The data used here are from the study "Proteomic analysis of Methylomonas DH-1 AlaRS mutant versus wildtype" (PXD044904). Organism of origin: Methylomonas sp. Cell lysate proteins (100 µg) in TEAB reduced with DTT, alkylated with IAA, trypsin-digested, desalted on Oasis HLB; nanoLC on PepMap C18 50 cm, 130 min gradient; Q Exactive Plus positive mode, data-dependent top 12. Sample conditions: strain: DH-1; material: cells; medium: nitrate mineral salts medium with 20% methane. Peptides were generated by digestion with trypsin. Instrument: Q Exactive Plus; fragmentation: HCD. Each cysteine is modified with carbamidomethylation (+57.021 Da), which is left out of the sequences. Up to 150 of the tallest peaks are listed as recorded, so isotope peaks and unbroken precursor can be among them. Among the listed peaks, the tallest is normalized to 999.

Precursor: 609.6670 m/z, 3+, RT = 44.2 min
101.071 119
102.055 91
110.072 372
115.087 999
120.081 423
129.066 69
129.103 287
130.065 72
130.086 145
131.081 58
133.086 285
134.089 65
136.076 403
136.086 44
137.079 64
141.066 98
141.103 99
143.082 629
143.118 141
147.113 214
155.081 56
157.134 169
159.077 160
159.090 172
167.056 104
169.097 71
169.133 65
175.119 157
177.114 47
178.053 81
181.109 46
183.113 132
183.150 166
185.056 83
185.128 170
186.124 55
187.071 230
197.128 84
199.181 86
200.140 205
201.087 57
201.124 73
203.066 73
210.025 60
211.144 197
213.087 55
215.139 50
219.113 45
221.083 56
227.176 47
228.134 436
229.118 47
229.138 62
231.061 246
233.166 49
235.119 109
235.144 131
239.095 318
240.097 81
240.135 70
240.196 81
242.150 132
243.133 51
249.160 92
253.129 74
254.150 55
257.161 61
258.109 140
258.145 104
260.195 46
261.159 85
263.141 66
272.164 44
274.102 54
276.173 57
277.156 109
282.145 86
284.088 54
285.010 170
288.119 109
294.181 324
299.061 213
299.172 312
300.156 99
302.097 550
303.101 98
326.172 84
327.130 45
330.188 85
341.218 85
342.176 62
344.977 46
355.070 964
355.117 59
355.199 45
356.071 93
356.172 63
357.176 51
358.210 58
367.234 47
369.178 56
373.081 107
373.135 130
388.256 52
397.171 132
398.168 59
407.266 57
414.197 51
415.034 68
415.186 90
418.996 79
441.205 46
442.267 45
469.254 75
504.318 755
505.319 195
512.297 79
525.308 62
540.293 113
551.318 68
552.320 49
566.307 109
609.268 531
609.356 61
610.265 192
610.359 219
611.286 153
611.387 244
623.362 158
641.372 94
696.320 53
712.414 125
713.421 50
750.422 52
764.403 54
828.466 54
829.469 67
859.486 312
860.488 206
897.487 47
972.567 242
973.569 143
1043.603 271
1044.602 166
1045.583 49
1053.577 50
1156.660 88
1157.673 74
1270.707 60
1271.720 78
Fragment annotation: y1 +K (147.113); y2 +F (294.181); y3 +I (407.266); y4 +P (504.318); y5 +H (641.372); y6 +A (712.414); y7 +F (859.486); y8 +L (972.567); y9 +A (1043.603); b2 +AA (143.082); b3 +D (258.109); b4 +D (373.135); y1-18 (129.103); y1-17 (130.086); y2-18 (276.173); y2-17 (277.156); a2 (115.087); int ALN (299.172); int DAL (300.156); int ADD (302.097); int LNL (341.218); int FAH (356.172); int PIF (358.210); int DALN (414.197); int LFAH (469.254); immonium H (110.072); immonium F (120.081); int ADD 13C (303.101); y4 13C (505.319); y6 13C (713.421); y7 13C (860.488); y8 13C (973.569); y9 13C (1044.602)
Top candidate: AADDALNLALFAHPIFK (prob. 99%)
Modifications: none
Formula: C86H131N21O23
Monoisotopic mass: 1825.9727 Da
Matched intensity: 38%
Peptide ends: one end was not made by the enzyme
Order taken from the database: A5-L8